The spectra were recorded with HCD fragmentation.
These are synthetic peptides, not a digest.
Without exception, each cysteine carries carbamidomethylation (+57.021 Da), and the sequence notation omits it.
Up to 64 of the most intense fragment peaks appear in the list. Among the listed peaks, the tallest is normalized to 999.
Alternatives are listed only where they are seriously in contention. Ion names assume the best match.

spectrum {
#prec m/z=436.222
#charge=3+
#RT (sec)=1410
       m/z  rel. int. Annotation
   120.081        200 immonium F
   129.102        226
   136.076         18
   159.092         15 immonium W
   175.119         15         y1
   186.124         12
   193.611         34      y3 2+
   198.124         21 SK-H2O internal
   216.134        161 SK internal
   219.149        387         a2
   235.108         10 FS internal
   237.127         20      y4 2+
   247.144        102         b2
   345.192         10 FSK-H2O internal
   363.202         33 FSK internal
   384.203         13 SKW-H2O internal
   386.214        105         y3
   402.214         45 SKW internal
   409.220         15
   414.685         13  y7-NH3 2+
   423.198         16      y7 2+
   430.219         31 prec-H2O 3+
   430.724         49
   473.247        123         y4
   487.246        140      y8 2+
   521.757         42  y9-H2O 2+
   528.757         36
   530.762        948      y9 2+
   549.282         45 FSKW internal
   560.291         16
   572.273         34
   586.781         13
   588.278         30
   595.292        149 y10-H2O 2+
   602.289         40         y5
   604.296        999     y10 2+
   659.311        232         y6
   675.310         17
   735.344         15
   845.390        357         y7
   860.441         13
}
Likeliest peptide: VFSKWGESPNR
Estimated probability: 99%
Chemical formula: C59H87N17O17 | Monoisotopic mass: 1305.6466 Da | Bond coverage: 9 of 10